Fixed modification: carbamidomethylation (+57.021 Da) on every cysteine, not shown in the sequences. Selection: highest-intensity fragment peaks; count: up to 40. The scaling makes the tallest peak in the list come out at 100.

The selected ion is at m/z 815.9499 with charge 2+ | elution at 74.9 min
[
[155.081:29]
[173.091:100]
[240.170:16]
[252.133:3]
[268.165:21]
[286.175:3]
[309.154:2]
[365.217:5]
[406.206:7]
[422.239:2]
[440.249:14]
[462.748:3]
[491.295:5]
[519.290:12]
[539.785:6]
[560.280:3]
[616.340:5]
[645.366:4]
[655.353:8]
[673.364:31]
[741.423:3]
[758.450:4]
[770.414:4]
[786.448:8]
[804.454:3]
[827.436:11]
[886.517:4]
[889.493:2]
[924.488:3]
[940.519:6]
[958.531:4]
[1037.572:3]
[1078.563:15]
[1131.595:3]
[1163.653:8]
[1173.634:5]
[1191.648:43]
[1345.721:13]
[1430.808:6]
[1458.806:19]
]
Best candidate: GPPGPPGLPGPPGLPGLPG [high]
Modified residues: none | Chemical formula: C77H119N19O20 | Monoisotopic mass: 1629.8879 Da | Matched intensity: 85% | Backbone bonds with an ion: 13 of 18 | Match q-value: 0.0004 | Protein: Collagen alpha-1(IX) chain-like (LOC116296641, A0A6P8I6A9)
Assignments:
[
[155.081:29] b2
[173.091:100] y2
[240.170:16] n/a
[252.133:3] b3
[268.165:21] y3-H2O
[286.175:3] y3
[309.154:2] b4
[365.217:5] int. PPGL
[406.206:7] b5
[422.239:2] int. PGLPG
[440.249:14] y5
[462.748:3] n/a
[491.295:5] n/a
[519.290:12] int. PGPPGL
[539.785:6] n/a
[560.280:3] b7
[616.340:5] n/a
[645.366:4] a8
[655.353:8] b8-H2O
[673.364:31] b8
[741.423:3] n/a
[758.450:4] n/a
[770.414:4] b9
[786.448:8] n/a
[804.454:3] y9
[827.436:11] b10
[886.517:4] n/a
[889.493:2] n/a
[924.488:3] b11
[940.519:6] n/a
[958.531:4] y11
[1037.572:3] n/a
[1078.563:15] b13
[1131.595:3] n/a
[1163.653:8] a14
[1173.634:5] b14-H2O
[1191.648:43] b14
[1345.721:13] b16
[1430.808:6] a17
[1458.806:19] b17
]

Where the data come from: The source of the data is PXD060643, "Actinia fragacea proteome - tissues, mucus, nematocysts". This sample is of Actinia fragacea origin. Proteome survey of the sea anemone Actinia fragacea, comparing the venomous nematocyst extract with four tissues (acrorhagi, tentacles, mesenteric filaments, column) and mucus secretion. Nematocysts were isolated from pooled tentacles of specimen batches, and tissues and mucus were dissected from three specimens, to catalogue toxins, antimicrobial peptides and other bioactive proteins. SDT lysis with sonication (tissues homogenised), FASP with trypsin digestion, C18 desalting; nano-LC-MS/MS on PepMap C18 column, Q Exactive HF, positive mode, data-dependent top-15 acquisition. Recorded for this sample: extract: SDT buffer protein extract, trypsin digest. Digestion of the proteins employed trypsin. Precursors were fragmented using HCD; instrument: Q Exactive HF.